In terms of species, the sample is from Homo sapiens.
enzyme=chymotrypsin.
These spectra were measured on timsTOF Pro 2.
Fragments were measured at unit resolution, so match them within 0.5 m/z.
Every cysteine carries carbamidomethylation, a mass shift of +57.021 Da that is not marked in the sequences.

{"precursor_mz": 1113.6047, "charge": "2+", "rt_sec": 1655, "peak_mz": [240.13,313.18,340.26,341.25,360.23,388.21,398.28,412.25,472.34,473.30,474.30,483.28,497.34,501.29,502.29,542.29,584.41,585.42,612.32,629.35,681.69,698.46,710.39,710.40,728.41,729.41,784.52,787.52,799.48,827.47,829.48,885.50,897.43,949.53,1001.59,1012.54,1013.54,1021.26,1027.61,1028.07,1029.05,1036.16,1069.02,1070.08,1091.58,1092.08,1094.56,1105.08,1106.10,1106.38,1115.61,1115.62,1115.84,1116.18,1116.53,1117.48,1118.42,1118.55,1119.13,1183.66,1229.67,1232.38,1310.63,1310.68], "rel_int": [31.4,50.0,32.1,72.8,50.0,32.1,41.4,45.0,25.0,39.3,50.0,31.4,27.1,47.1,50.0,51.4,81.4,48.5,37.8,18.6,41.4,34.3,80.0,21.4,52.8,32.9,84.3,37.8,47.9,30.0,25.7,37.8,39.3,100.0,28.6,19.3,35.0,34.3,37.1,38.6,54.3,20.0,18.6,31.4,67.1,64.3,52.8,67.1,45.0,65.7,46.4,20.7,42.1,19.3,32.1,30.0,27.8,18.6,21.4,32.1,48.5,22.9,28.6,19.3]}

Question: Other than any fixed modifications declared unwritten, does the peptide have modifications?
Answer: Modifications to report: none.

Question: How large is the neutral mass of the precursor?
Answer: Mass (neutral) 2225.195 Da, computed as (m/z − 1.00728) × 2.

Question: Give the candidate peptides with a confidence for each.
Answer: TASAGIQVVGDDLTVTNPKRIA
Match probability: 0.99
Other possibilities: none

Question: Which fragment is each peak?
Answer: 313.18 [b4-H2O]; 341.25 [y3-H2O]; 388.21 [b5]; 483.28 [b6-H2O]; 501.29 [b6]; 584.41 [y5]; 612.32 [b7-NH3]; 629.35 [b7]; 698.46 [y6]; 710.39 [b8-H2O]; 728.41 [b8]; 799.48 [y7]; 827.47 [b9]; 1012.54 [b20++]; 1027.61 [y20++]; 1069.02 [b21++]; 1310.63 [b14-H2O]

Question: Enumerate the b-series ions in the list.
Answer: b5, b6, b7, b8, b9, b20 and b21.

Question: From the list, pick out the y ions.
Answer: y5, y6, y7 and y20.

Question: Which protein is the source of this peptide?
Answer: Alpha-enolase (ENO1, P06733), residues 308 to 329.

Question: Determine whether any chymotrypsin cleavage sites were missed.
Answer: It contains 1, located after L13.